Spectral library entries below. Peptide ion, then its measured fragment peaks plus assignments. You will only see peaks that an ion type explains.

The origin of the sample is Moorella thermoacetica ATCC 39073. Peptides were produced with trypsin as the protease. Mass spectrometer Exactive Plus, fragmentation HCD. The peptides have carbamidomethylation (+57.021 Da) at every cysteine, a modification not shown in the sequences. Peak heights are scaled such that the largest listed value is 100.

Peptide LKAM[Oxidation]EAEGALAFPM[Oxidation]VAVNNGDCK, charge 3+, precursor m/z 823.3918
185.128 = 6 internal AL
242.186 = 5 b2
245.095 = 66 internal PM[Oxidation]
307.143 = 44 y2
344.163 = 27 internal PM[Oxidation]V
348.121 = 6 internal AM[Oxidation]E
415.199 = 18 internal PM[Oxidation]VA
459.222 = 12 b9^2+
479.191 = 12 y4
514.270 = 9 internal PM[Oxidation]VAV
515.764 = 8 b10^2+
578.773 = 24 y11-CH4SO^2+
589.301 = 6 b5
593.233 = 18 y5
602.259 = 6 y11-NH3^2+
610.772 = 100 y11^2+
652.306 = 5 y12-CH4SO^2+
660.340 = 10 b6
684.307 = 11 y12^2+
690.246 = 12 y6-NH3
707.275 = 51 y6
806.343 = 45 y7
846.401 = 7 b8
853.440 = 8 b9-CH4SO
877.381 = 65 y8
899.430 = 6 b9-H2O
917.438 = 52 b9
966.530 = 6 b10-CH4SO
976.450 = 50 y9
1002.531 = 5 a10
1030.523 = 23 b10
1037.562 = 16 b11-CH4SO
1059.488 = 11 y10-CH4SO
1083.552 = 5 b11-H2O
1101.559 = 47 b11
1123.481 = 15 y10
1156.539 = 58 y11-CH4SO
1184.629 = 18 b12-CH4SO
1203.511 = 8 y11-NH3
1220.538 = 66 y11
1248.627 = 33 b12
1303.610 = 5 y12-CH4SO
1367.599 = 6 y12
Probability correct: 99%

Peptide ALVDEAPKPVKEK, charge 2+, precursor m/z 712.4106
102.055 = 9 immonium E
129.102 = 62 y1-H2O
130.087 = 15 y1-NH3
147.113 = 34 y1
157.134 = 74 a2
169.097 = 20 internal AP
185.128 = 100 b2
215.103 = 16 internal VD
226.154 = 68 internal PK
245.076 = 10 internal DE
258.144 = 23 y2-H2O
276.155 = 22 y2
284.196 = 18 b3
316.114 = 19 internal DEA
325.224 = 13 internal KPV
344.146 = 11 internal VDE
399.225 = 14 b4
404.252 = 16 y3
415.184 = 10 internal VDEA
422.277 = 10 internal PKPV
504.300 = 12 y9-H2O^2+
513.300 = 9 y9^2+
550.375 = 10 internal PKPVK
570.817 = 31 y10^2+
600.372 = 53 y5
611.345 = 11 y11-H2O^2+
620.351 = 53 y11^2+
639.359 = 6 b12^2+
676.893 = 10 y12^2+
679.414 = 9 internal PKPVKE
703.411 = 17 precursor-H2O^2+
825.518 = 93 y7
896.555 = 34 y8
1025.593 = 26 y9
1140.626 = 54 y10
1239.694 = 24 y11
Probability correct: 99%

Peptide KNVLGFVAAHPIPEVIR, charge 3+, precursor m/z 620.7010
175.119 = 36 y1
226.118 = 10 b2-NH3
370.244 = 15 y3-NH3
613.366 = 47 y5
703.403 = 12 y13^2+
726.439 = 10 y6
759.942 = 13 y14^2+
823.502 = 100 y7
900.535 = 16 b9
960.564 = 16 y8
1102.633 = 11 y10
Probability correct: 99%

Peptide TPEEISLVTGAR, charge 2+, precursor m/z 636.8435
102.055 = 16 immonium E
158.092 = 4 y1-NH3
171.112 = 36 a2
173.128 = 3 internal IS-CO
175.119 = 28 y1
181.097 = 5 b2-H2O
199.107 = 45 b2
201.123 = 5 internal IS
215.139 = 12 internal EI-CO
227.102 = 26 internal PE
231.097 = 3 internal EE-CO
241.081 = 4 internal EE-H2O
243.133 = 7 internal EI
259.092 = 10 internal EE
303.177 = 8 y3
310.139 = 12 b3-H2O
328.149 = 19 b3
356.144 = 34 internal PEE
387.198 = 5 y4-NH3
404.224 = 19 y4
429.194 = 5 a4
439.179 = 6 b4-H2O
457.191 = 33 b4
469.228 = 10 internal PEEI
503.293 = 29 y5
542.280 = 8 a5
552.262 = 3 b5-H2O
570.274 = 7 b5
577.312 = 8 y11-H2O^2+
586.318 = 29 y11^2+
616.376 = 24 y6
627.835 = 7 precursor-H2O^2+
639.297 = 3 b6-H2O
703.407 = 100 y7
816.492 = 52 y8
927.529 = 4 y9-H2O
945.533 = 50 y9
1056.561 = 6 y10-H2O
1074.576 = 44 y10
1171.625 = 4 y11
Probability correct: 99%